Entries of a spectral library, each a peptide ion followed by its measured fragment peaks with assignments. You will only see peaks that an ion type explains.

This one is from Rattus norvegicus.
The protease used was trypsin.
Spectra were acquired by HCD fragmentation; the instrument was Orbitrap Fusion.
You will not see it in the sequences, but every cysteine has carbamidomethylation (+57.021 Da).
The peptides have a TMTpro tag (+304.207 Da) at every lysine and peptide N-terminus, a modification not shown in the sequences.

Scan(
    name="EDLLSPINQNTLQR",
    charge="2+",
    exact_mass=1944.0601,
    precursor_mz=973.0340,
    msms={158.092: (4, "y1-17"), 175.119: (38, "y1"), 286.151: (10, "y2-17"), 303.178: (8, "y2"), 305.214: (31, "cleaved tag"), 325.187: (9, "int PIN"), 406.262: (15, "a1"), 412.219: (5, "int SPIN"), 416.262: (10, "y3"), 434.257: (34, "b1"), 453.245: (5, "int PINQ"), 517.309: (9, "y4"), 549.284: (100, "b2"), 614.324: (5, "y5-17"), 631.351: (8, "y5"), 634.373: (8, "a3"), 662.368: (50, "b3"), 747.456: (11, "a4"), 759.411: (9, "y6"), 775.452: (33, "b4"), 844.474: (15, "b5-18"), 856.428: (6, "y7-17"), 862.483: (24, "b5"), 873.454: (6, "y7"), 964.530: (8, "p-17^2+"), 1066.566: (6, "y9-17"), 1072.623: (5, "b7"), 1083.590: (35, "y9"), 1084.593: (46, "y9 isotope"), 1170.622: (22, "y10"), 1283.705: (7, "y11"), 1396.791: (22, "y12")}
)
Confidence: 99%

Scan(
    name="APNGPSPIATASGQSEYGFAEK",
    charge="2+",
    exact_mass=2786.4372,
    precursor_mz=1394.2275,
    msms={183.149: (5, "int PI-28"), 211.144: (3, "int PI"), 212.103: (4, "int PN"), 305.214: (25, "cleaved tag"), 348.256: (30, "a1"), 376.251: (100, "b1"), 451.319: (35, "y1"), 453.208: (3, "int PNGPS"), 559.352: (3, "a3"), 580.362: (16, "y2"), 587.346: (20, "b3"), 644.368: (11, "b4"), 651.399: (15, "y3"), 798.467: (5, "y4"), 800.456: (3, "a6"), 828.452: (12, "b6"), 855.487: (14, "y5"), 1018.551: (12, "y6"), 1038.588: (6, "b8"), 1109.627: (3, "b9"), 1234.628: (5, "y8"), 1506.743: (4, "y11"), 1507.740: (5, "y11 isotope")}
)
Confidence: 99%

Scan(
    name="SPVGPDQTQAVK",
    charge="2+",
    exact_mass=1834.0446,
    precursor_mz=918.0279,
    msms={169.133: (5, "int PV-28"), 197.128: (2, "int PV"), 213.087: (2, "int PD"), 230.113: (3, "int QT"), 254.150: (3, "int PVG"), 270.108: (5, "int GPD"), 301.150: (2, "int TQA"), 305.214: (25, "cleaved tag"), 341.145: (6, "int PDQ"), 364.251: (18, "a1"), 392.246: (100, "b1"), 398.167: (7, "int GPDQ"), 451.319: (81, "y1"), 461.305: (2, "a2"), 466.229: (7, "int PVGPD"), 489.298: (4, "b2"), 550.388: (32, "y2"), 560.372: (27, "a3"), 588.367: (52, "b3"), 594.288: (5, "int PVGPDQ"), 604.398: (4, "y3-17"), 621.425: (32, "y3"), 624.349: (4, "y9^2+"), 641.287: (2, "int PDQTQA"), 645.388: (21, "b4"), 722.410: (11, "y11^2+"), 732.457: (7, "y4-17"), 749.483: (13, "y4"), 850.530: (15, "y5"), 857.468: (19, "b6"), 909.023: (5, "p-18^2+"), 961.564: (7, "y6-17"), 978.590: (15, "y6"), 985.526: (7, "b7"), 1058.580: (2, "a8"), 1068.562: (3, "b8-18"), 1086.570: (8, "b8"), 1190.667: (9, "y8"), 1196.617: (3, "b9-18"), 1214.632: (9, "b9"), 1247.690: (21, "y9"), 1285.670: (14, "b10"), 1346.757: (2, "y10"), 1356.743: (2, "a11"), 1384.739: (7, "b11"), 1425.805: (2, "y11-18"), 1426.788: (3, "y11-17"), 1443.811: (19, "y11")}
)
Confidence: 99%

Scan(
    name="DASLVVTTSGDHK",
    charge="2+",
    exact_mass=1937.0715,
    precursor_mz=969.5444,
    msms={305.214: (57, "cleaved tag"), 392.247: (10, "a1"), 420.241: (64, "b1"), 451.320: (100, "y1"), 491.278: (17, "b2"), 578.310: (43, "b3"), 588.378: (88, "y2"), 663.399: (17, "a4"), 673.384: (10, "b4-18"), 691.394: (46, "b4"), 724.406: (7, "y11^2+"), 760.427: (14, "y4"), 762.465: (9, "a5"), 790.462: (49, "b5"), 847.458: (15, "y5"), 889.531: (30, "b6"), 948.505: (16, "y6"), 1031.544: (7, "y7-18"), 1049.553: (33, "y7"), 1148.620: (17, "y8")}
)
Confidence: 99%

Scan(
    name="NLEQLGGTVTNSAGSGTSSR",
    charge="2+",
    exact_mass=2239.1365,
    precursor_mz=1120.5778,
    msms={158.092: (7, "y1-17"), 175.119: (19, "y1"), 262.150: (15, "y2"), 305.214: (41, "cleaved tag"), 391.263: (13, "a1"), 419.257: (100, "b1"), 504.346: (37, "a2"), 507.252: (8, "y5"), 532.341: (52, "b2"), 594.282: (8, "y6"), 633.388: (10, "a3"), 651.304: (23, "y7"), 661.382: (85, "b3"), 722.342: (21, "y8"), 761.447: (15, "a4"), 789.441: (90, "b4"), 809.373: (20, "y9"), 874.530: (12, "a5"), 902.524: (36, "b5"), 906.389: (9, "y10-17"), 923.419: (18, "y10"), 959.546: (20, "b6"), 1016.567: (14, "b7"), 1024.464: (20, "y11"), 1111.567: (15, "p-18^2+"), 1112.061: (44, "p-17^2+"), 1117.613: (12, "b8"), 1123.533: (11, "y12"), 1216.681: (10, "b9"), 1224.575: (13, "y13"), 1281.594: (22, "y14"), 1320.607: (9, "y15-18"), 1338.620: (72, "y15"), 1451.703: (26, "y16"), 1579.762: (26, "y17"), 1708.807: (15, "y18")}
)
Confidence: 99%